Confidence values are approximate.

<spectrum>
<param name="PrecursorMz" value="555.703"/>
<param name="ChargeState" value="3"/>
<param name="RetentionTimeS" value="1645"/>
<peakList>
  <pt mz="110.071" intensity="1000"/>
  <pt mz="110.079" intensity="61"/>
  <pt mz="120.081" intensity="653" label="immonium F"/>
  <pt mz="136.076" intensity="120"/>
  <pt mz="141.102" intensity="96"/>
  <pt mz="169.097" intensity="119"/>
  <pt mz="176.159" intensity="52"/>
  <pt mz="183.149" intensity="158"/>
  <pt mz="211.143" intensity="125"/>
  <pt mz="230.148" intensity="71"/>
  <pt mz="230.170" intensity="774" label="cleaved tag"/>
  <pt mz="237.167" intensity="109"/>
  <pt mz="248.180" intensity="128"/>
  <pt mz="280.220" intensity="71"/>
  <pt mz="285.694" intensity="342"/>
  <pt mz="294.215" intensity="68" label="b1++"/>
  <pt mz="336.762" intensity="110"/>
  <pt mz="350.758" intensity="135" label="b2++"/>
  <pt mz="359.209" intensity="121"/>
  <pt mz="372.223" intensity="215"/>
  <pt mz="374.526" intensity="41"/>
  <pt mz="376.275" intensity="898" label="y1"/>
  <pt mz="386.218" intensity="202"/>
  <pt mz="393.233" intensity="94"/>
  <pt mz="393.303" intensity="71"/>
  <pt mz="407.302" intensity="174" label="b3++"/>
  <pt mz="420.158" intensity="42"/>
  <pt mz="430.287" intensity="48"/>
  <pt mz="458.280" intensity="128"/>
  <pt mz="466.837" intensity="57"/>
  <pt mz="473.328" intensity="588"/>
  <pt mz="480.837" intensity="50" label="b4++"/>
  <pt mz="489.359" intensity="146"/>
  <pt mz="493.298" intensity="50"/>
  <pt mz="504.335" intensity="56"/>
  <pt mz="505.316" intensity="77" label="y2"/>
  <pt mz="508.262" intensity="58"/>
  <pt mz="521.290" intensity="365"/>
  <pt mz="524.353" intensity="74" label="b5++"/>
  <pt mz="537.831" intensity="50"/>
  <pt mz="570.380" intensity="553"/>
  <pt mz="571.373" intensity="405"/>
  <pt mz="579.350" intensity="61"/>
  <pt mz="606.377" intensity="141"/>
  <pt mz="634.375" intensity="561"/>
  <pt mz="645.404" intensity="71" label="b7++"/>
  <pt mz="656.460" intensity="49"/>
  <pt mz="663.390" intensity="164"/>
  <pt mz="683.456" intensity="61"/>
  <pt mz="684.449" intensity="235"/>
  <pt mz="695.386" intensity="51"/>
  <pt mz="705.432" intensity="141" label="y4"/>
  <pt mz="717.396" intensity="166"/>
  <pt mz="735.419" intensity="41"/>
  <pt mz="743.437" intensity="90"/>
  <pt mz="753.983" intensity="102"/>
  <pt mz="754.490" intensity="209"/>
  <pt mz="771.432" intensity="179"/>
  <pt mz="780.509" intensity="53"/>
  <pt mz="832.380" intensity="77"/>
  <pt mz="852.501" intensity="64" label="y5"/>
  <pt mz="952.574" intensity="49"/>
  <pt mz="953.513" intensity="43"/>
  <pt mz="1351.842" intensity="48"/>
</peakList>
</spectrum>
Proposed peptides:
1. [TMT6plex]-K[TMT6plex]LIFSIEK[TMT6plex]	99%
Chemical formula: C71[13C]12H140N13[15N]3O18 | Calculated mass: 1664.0845 Da | Bonds covered: 7 of 7 | Species: Gallus gallus

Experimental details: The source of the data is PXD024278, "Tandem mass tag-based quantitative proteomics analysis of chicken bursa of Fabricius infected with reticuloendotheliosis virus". The analysed material came from Gallus gallus. Digestion protease: trypsin. Instrument used: Q Exactive Plus. Fragmentation used: HCD.